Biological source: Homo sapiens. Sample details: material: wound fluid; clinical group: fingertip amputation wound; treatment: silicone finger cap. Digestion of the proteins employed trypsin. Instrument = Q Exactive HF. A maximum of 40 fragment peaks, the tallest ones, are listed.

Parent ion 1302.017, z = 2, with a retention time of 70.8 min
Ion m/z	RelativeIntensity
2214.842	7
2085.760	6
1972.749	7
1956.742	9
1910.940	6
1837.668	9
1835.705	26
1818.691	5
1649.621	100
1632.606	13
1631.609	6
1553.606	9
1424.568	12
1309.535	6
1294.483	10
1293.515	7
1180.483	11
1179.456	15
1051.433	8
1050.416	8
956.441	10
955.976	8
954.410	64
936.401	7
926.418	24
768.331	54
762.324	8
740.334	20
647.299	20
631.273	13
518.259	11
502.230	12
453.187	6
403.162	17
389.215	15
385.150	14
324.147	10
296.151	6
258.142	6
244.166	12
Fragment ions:
mz,ion
389.22,y3 +NQK
518.26,y4 +E
647.30,y5 +E
762.32,y6 +D
1050.42,y8 +C[Carbamidomethyl]Q
1179.46,y9 +E
1294.48,y10 +D
1649.62,y13 +PEE
1835.71,y14 +W
1972.75,y15 +H
403.16,b3 +DTW
502.23,b4 +V
631.27,b5 +E
768.33,b6 +H
954.41,b7 +W
1309.54,b10 +PEE
1424.57,b11 +D
1553.61,b12 +E
1956.74,b15 +C[Carbamidomethyl]QD
2085.76,b16 +E
2214.84,b17 +E
258.14,y2-NH3
1631.61,y13-H2O
1632.61,y13-NH3
1818.69,y14-NH3
385.15,b3-H2O
936.40,b7-H2O
740.33,a6
926.42,a7
1293.52,prec-NH3^2+
296.15,internal-HW-CO
324.15,internal-HW
453.19,internal-EHW
Possible identities:
  DTWVEHWPEEDEC[Carbamidomethyl]QDEENQK [firm]
Modified residues: carbamidomethylation on C13
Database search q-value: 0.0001
Stretches of unproven order: D1-W3, P8-E10, C13-Q14, N18-K20